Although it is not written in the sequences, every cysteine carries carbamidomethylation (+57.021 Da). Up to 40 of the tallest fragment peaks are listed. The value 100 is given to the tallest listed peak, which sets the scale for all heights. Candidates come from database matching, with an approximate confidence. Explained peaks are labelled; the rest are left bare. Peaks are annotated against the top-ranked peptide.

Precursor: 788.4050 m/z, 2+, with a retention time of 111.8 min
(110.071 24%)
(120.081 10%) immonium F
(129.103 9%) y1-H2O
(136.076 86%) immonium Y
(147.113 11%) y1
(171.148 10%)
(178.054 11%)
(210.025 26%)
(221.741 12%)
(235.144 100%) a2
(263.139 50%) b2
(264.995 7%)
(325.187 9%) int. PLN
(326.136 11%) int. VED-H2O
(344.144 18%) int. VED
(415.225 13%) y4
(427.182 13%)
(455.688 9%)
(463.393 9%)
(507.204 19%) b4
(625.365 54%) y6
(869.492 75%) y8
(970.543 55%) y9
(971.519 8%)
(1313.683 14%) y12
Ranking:
1. YVEDVTPFPLNGPK, confident
Calculated mass: 1574.7981 Da
Precursor mass error: -1.7 ppm
Bond coverage: 7 of 13
Source protein: Uncharacterized protein (LtaPh_0503500, A0A640K7X8)
Protein positions: 355-368
Protein's organism: Leishmania tarentolae
Order not shown by the fragments: Y1-V2, E3-D4, P7-F8, P9-L10, N11-P13

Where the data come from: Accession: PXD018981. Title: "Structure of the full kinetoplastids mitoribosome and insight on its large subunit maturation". The study's record names Leishmania tarentolae and Trypanosoma cruzi cruzi. Proteolysis was carried out with trypsin. MS2 spectra: HCD, acquired on Q Exactive.